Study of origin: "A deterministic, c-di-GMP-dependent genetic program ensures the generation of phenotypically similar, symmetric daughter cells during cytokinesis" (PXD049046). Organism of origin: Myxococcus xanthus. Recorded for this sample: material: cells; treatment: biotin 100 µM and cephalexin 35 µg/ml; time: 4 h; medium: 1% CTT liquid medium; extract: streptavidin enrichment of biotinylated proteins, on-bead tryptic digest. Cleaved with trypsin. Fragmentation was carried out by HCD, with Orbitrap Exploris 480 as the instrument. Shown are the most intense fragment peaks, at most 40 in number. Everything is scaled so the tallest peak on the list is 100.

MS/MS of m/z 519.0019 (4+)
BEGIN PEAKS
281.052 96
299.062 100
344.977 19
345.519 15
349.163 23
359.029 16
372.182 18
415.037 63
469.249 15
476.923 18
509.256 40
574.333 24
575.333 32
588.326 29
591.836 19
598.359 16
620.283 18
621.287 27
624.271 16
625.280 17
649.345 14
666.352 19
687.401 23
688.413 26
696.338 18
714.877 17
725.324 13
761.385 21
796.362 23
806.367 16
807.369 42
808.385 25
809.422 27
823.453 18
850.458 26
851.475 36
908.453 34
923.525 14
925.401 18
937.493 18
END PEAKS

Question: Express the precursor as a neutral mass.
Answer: Neutral mass: 2071.978 Da; formula: (m/z − 1.00728) × 4.

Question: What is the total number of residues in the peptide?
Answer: Residues: 16.

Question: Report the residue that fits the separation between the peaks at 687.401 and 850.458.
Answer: Taking the difference yields 163.057, in agreement with tyrosine (Y), residue mass 163.063.

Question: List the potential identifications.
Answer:
  YEREFAENPSYVHLYR | 99%

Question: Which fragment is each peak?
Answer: 509.256 y(8)-NH3^2; 588.326 y(4); 850.458 y(6); 796.362 b(6); 687.401 y(5); 925.401 b(7); 937.493 y(7); 469.249 y(7)^2; 345.519 y(8)^3; 725.324 b(5)

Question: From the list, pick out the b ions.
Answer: b5, b6 and b7.

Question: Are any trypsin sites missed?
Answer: Missed cleavages: 1; C-terminal to R3.

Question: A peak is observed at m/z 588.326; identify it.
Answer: m/z 588.326 corresponds to y(4), i.e. the last 4 residues (HLYR), charge 1+.

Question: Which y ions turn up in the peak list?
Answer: y4, y5, y6, y7 and y8.